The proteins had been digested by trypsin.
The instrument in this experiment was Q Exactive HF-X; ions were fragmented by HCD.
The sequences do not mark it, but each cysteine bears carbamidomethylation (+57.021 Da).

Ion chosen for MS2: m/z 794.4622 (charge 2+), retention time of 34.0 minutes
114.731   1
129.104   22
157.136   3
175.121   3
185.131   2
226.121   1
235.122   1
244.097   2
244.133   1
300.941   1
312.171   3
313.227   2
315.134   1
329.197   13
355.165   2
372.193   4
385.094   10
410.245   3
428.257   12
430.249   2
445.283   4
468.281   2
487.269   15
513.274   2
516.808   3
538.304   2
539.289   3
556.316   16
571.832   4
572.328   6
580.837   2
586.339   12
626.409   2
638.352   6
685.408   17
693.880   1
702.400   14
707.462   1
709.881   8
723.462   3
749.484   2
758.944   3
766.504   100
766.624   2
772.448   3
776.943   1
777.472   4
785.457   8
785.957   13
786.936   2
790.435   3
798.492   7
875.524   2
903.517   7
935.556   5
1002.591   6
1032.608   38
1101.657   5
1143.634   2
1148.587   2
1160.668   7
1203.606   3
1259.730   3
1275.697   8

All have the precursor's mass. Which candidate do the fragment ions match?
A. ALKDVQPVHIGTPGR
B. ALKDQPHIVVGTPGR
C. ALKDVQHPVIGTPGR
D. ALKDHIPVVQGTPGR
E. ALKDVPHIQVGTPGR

Option B. b and y ions that find a matching peak: 15 for A, 26 for B, 15 for C, 15 for D and 17 for E.

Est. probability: 0.99
Labelled peaks: y1 (175.121); y3 (329.197); y4 (430.249); y5 (487.269); y6 (586.339); y7 (685.408); y8 (798.492); y9 (935.556); y9(2+) (468.281); y10 (1032.608); y10(2+) (516.808); y11 (1160.668); y11(2+) (580.837); y12 (1275.697); y12(2+) (638.352); y13(2+) (702.400); y14(2+) (758.944); b2 (185.131); b3 (313.227); b4 (428.257); b5 (556.316); b7 (790.435); b8 (903.517); b9 (1002.591); b10 (1101.657); b12 (1259.730); y3-NH3 (312.171); y11-NH3 (1143.634); y11-H2O(2+) (571.832); y11-NH3(2+) (572.328); y13-NH3(2+) (693.880); b4-H2O (410.245); b5-H2O (538.304); b5-NH3 (539.289); a2 (157.136); a8 (875.524); p-H2O(2+) (785.457); p-NH3(2+) (785.957); internal QP (226.121); internal PH (235.122); internal DQ (244.097); internal KD (244.133); internal KDQ (372.193)